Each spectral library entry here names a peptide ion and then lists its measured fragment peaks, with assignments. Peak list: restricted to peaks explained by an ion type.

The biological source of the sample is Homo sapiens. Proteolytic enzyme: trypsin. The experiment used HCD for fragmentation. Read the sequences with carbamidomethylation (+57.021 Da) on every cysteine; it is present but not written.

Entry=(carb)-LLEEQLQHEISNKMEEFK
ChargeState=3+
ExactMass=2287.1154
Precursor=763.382
#ProductMz,int,ion
120.081,0.147,imm(F)
129.102,1.000,a1
130.086,0.093,y1-NH3
147.113,0.182,y1
157.097,0.714,b1
215.139,0.115,int LE-CO
241.081,0.081,int EE-H2O
243.134,0.160,int LE
258.108,0.136,int EQ
259.092,0.075,int EE
270.181,0.297,b2
294.180,0.331,y2
369.139,0.124,int EEQ-H2O
387.149,0.127,int EEQ
405.213,0.115,y3-H2O
423.222,0.116,y3
552.264,0.121,y4
683.306,0.192,y5
696.332,0.204,y11^2
751.357,0.072,y12-H2O^2
751.850,0.134,y12-NH3^2
936.449,0.075,y15-H2O^2
936.941,0.097,y15-NH3^2
945.456,0.222,y15^2
1000.971,0.098,y16-H2O^2
1001.472,0.141,y16-H2O^2+i
1009.976,0.328,y16^2
1012.474,0.240,y8
1066.517,0.164,y17^2
1125.563,0.150,y9
1254.599,0.176,y10
1391.661,0.202,y11
1392.663,0.216,y11+i
How sure: 99%

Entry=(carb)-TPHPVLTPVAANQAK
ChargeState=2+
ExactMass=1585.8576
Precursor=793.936
#ProductMz,int,ion
129.102,0.193,y1-H2O
130.086,0.063,y1-NH3
147.113,0.107,y1
169.133,0.126,int PV-CO
197.129,0.176,int PV
199.108,0.066,int TP
207.124,0.492,int PH-CO
218.150,0.123,y2
224.103,0.266,b2-H2O
235.119,0.756,int PH
268.164,0.066,int PVA
314.146,0.063,int ANQ
328.198,0.063,y3-H2O
329.182,0.109,y3-NH3
346.207,0.057,y3
351.178,0.188,a3
379.172,0.289,b3
385.182,0.070,int AANQ
411.259,0.165,int PVLT
431.239,0.063,int PHPV
443.222,0.052,y4-NH3
453.243,0.068,int PVAAN
460.250,0.161,y4
531.287,0.148,y5
575.290,0.057,b5
581.302,0.077,int PVAANQ
602.325,0.257,y6
604.851,0.070,y12^2
645.369,0.055,int PHPVLT
664.380,0.105,y13-H2O^2
664.874,0.116,y13-NH3^2
673.382,0.094,y13^2
771.411,0.068,b7-H2O
781.415,0.081,y8-NH3
798.445,0.595,y8
899.493,0.238,y9
1012.576,0.261,y10
1111.643,0.139,y11
1191.667,0.088,y12-NH3
1208.698,1.000,y12
How sure: 99%

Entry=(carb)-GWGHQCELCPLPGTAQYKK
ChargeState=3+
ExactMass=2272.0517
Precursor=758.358
#ProductMz,int,ion
127.086,0.051,int PG-CO
129.102,0.146,y1-H2O
133.043,0.290,imm(C(cam))
136.075,0.058,imm(Y)
147.113,0.062,y1
155.081,0.046,int PG
159.091,0.062,imm(W)
183.149,0.264,int PL-CO
200.103,0.051,int AQ
211.144,0.060,int PL
287.114,0.042,b2
292.166,0.050,int YK
327.165,0.061,int PGTA
371.173,0.075,int LCP
437.742,0.038,y8-H2O^2
438.270,0.056,y3
446.746,0.185,y8^2
449.666,0.059,b7^2
455.225,0.104,int PGTAQ
481.192,0.078,b4
566.332,0.042,y4
609.252,0.115,b5
618.288,0.087,int PGTAQY
637.366,0.038,y5
741.288,0.044,a6
769.282,0.142,b6
795.433,0.106,y7
874.473,0.058,y8-H2O
892.486,1.000,y8
898.324,0.447,b7
983.414,0.041,a8
1005.567,0.048,y9
1011.408,0.312,b8
1102.622,0.183,y10
1143.441,0.042,a9
1154.408,0.038,b9-NH3
1171.439,0.198,b9
How sure: 99%